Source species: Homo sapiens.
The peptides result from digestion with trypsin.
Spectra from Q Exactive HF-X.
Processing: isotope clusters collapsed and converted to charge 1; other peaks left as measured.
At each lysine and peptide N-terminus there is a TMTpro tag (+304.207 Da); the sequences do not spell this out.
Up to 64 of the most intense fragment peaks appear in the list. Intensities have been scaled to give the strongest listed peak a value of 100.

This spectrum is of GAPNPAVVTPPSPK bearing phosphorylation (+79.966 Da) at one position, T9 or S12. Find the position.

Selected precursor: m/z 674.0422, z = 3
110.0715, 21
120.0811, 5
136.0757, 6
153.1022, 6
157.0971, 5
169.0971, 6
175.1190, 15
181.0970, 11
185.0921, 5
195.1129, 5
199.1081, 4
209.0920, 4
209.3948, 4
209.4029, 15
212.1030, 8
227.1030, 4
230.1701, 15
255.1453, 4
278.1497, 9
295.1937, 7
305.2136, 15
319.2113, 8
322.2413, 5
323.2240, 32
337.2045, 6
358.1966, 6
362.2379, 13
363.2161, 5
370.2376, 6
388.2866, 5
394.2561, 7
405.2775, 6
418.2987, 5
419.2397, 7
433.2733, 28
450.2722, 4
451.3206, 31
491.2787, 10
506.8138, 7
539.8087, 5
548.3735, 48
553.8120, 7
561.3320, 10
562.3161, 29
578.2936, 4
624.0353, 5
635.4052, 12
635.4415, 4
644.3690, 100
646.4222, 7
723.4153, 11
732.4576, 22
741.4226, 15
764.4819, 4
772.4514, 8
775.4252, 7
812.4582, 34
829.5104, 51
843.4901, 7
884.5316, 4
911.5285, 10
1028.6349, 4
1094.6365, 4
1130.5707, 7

T9 carries the modification: GAPNPAVVT(+79.97)PPSPK. There is a fit between y(3) at 635.4052, y(4) at 732.4576 and y(5) at 829.5104 and T9, and none between y(3) at 635.4052, y(4) at 732.4576 and y(5) at 829.5104 and S12.

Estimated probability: 99%
Marked peaks:
451.3206 → y(1)
548.3735 → y(2)
635.4052 → y(3)
732.4576 → y(4)
829.5104 → y(5)
362.2379 → b(1)
433.2733 → b(2)
644.3690 → b(4)
741.4226 → b(5)
812.4582 → b(6)
911.5285 → b(7)
723.4153 → b(5)-H2O
405.2775 → a(2)
157.0971 → int(PS-CO)
169.0971 → int(AP)
185.0921 → int(PS)
195.1129 → int(PP)
212.1030 → int(PN)
305.2136 → tag ion